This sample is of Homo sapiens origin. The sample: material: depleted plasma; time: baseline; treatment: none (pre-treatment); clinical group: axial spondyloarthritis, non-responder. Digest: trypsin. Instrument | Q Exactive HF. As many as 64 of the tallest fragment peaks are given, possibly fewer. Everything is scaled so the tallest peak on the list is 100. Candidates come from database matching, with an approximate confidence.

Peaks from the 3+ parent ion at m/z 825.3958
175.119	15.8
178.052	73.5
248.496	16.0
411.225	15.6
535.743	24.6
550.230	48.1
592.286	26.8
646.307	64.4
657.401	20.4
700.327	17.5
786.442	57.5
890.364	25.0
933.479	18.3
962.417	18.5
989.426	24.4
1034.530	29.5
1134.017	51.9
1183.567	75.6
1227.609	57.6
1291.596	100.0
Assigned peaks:
y1 175.119
y6 657.401
y7 786.442
y8 933.479
y9 1034.530
y11 1291.596
y11^2+ 646.307
b9^2+ 535.743
b10 1183.567
b10^2+ 592.286
y11-CH4SO 1227.609
First choice: M[Oxidation]STHARPIC[Carbamidomethyl]LPC[Carbamidomethyl]TM[Oxidation]EANLALR (0.90)
Modifications: oxidation on M1, carbamidomethylation on C9, carbamidomethylation on C12 and oxidation on M14 | Chemical formula: C101H172N32O32S4 | Theoretical neutral mass: 2473.1698 Da | Precursor error: -1.7 ppm | Bond coverage: 7 of 20 | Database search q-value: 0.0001 | Organism: Homo sapiens | Neutral mass: 2473.166 Da | Order not shown by the fragments: M1-C9, P11-C12, A16-L20